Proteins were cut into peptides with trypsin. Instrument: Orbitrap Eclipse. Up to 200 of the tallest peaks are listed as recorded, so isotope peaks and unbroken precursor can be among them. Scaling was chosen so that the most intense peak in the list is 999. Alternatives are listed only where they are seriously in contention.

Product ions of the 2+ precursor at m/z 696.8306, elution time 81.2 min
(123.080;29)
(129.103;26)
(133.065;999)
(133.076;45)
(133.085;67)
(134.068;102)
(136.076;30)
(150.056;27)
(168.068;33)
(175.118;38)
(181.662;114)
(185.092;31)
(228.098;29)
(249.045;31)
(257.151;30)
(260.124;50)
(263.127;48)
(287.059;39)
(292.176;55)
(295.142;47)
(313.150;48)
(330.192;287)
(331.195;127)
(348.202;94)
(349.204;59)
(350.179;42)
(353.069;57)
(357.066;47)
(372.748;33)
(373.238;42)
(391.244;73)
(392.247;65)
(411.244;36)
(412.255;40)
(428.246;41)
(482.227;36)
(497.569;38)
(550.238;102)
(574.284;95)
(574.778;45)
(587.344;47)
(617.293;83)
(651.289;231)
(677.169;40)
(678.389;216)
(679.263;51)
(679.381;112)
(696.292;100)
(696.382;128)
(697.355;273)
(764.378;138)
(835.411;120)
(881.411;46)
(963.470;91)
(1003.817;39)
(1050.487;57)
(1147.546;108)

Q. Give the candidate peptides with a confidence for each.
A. ASSPSQAITGTGC(cam)R
Probability: 99%
Alternative assignments: none found

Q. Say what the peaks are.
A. 175.118: y1+ +R | 550.238: y5+ | 651.289: y6+ +T | 764.378: y7+ +I | 835.411: y8+ +A | 963.470: y9+ +Q | 1050.487: y10+ +S | 1147.546: y11+ +P | 574.284: y11++ | 228.098: b3-H2O+ | 260.124: internal-TGT | 295.142: internal-PSQ-H2O | 313.150: internal-PSQ